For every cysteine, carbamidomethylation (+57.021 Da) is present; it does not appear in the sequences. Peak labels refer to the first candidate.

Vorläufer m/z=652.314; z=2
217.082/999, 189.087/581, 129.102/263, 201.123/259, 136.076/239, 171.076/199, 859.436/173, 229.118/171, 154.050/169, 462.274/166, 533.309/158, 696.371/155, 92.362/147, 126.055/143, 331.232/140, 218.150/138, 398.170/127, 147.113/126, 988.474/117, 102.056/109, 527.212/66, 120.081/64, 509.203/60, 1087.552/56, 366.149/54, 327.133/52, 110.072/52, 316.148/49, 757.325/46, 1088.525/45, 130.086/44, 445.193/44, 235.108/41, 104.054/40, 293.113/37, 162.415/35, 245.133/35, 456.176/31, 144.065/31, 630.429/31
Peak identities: 217.082 -> b2+, 189.087 -> a2+, 129.102 -> y1-H2O+, 201.123 -> y2-NH3+, 136.076 -> imm. Y, 859.436 -> y7+, 229.118 -> internal-EV, 462.274 -> y4+, 533.309 -> y5+, 696.371 -> y6+, 331.232 -> y3+, 218.150 -> y2+, 398.170 -> internal-YYA, 147.113 -> y1+, 988.474 -> y8+, 102.056 -> imm. E, 527.212 -> internal-EYYA, 1087.552 -> y9+, 366.149 -> internal-YAM, 327.133 -> internal-YY, 316.148 -> b3+, 130.086 -> y1-NH3+, 445.193 -> b4+, 235.108 -> internal-YA, 104.054 -> imm. M, 293.113 -> internal-EY, 245.133 -> internal-ML, 456.176 -> internal-EYY
Assignment: SEVEYYAMLAK
Reliability: 0.99
Mods: none
Theoretical neutral mass: 1302.6166 Da
Protein: Large ribosomal subunit protein eL30 (RL30, B5X5W5)
Location: 58-68
Species: Salmo salar
Measured neutral mass: 1302.613 Da
Residues whose order the peaks leave open: S1-E2

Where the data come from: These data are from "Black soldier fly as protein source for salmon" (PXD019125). The sample was sourced from Salmo salar. The study tested how diets with graded levels of black soldier fly larvae meal or paste, replacing part of the protein of a fishmeal and plant protein control diet, affect gut health, immune response and the skin mucus proteome of pre-smolt Atlantic salmon. Seven diets (two controls, three larvae meal levels, two larvae paste levels) were fed to triplicate tanks for seven weeks, and skin mucus from three fish per diet was analysed by label-free proteomics. The peptides come from proteins digested with trypsin. How were the spectra acquired? On Q Exactive, using HCD.